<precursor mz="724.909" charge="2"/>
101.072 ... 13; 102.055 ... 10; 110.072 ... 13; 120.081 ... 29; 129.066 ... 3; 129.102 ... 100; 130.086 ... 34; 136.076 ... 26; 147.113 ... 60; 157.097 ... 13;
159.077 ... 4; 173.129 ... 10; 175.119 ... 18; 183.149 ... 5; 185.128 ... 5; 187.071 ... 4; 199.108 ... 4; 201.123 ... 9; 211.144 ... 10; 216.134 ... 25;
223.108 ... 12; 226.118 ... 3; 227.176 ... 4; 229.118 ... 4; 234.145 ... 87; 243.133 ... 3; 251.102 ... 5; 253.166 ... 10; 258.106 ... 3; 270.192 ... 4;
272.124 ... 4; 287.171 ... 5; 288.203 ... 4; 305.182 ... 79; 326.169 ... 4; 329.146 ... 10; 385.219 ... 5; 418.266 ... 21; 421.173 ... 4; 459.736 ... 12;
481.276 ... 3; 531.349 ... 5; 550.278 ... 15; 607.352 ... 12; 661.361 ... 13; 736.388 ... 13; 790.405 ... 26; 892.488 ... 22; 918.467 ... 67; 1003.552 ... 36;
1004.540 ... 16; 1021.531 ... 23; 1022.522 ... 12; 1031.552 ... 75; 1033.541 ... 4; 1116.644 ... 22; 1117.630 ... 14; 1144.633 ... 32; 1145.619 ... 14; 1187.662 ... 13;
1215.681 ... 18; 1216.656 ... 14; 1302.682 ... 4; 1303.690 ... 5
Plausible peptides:
1. IRDLYEQLIASK (99%)
Modified residues: none
Monoisotopic mass: 1447.8035 Da
Intensity explained: 71%
Bonds covered: 9 of 11
Observed mass: 1447.803 Da
Order not shown by the fragments: I1-R2, L4-Y5
Fragment assignments:
147.11 y1
234.15 y2
305.18 y3
418.27 y4
531.35 y5
270.19 b2
385.22 b3
661.36 b5
790.41 b6
918.47 b7
459.74 b7^2
1031.55 b8
1144.63 b9
1215.68 b10
129.10 y1-H2O
130.09 y1-NH3
216.13 y2-H2O
287.17 y3-H2O
253.17 b2-NH3
481.28 b4-NH3
1003.55 a8
1116.64 a9
159.08 internal-AS
185.13 internal-IA
201.12 internal-DL-CO
227.18 internal-LI
229.12 internal-DL
258.11 internal-EQ
421.17 internal-YEQ
101.07 imm. Q
102.06 imm. E
136.08 imm. Y

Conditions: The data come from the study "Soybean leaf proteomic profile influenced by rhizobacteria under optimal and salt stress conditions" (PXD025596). Sample organism: Glycine max. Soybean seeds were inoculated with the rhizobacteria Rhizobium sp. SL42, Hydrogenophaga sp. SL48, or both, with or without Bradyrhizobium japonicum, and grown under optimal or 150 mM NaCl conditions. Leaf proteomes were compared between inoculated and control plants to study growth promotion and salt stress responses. Recorded for this sample: material: leaf; setting: growth chamber, vermiculite; time: 28 days after planting. The protein sample was treated with trypsin for digestion. Instrument of acquisition: Q Exactive HF.